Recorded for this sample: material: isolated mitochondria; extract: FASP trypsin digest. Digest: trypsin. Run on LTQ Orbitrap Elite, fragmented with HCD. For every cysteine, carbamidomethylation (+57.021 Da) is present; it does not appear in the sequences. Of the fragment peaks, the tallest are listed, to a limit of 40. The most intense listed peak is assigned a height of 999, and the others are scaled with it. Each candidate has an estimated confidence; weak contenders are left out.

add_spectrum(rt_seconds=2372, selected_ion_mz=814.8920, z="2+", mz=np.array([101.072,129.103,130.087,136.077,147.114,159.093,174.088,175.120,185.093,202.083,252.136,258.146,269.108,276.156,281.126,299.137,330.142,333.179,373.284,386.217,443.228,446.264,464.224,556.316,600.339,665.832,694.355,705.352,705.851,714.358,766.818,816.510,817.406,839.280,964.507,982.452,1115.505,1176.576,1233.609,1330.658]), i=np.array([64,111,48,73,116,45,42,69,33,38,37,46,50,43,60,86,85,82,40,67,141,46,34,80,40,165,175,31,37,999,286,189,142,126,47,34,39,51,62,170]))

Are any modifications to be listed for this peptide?
None to report.

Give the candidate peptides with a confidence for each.
1. NSPPGPDTSTTQLGEK | 0.90

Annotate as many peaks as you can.
714.358,y14^2+
1330.658,y13
665.832,y13^2+
147.114,y1
129.103,y1-H2O
299.137,b3
333.179,y3
556.316,y5-H2O
101.072,immonium Q
1233.609,y12
281.126,b3-H2O
1176.576,y11
130.087,y1-NH3
964.507,y9
258.146,y2-H2O
446.264,y4
276.156,y2
174.088,a2
202.083,b2
705.851,y14-NH3^2+
252.136,PPG internal
185.093,SP internal
705.352,y14-H2O^2+

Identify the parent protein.
Eukaryotic translation initiation factor 3 subunit G (TIF35, Q59ZV5), residues 77 to 92.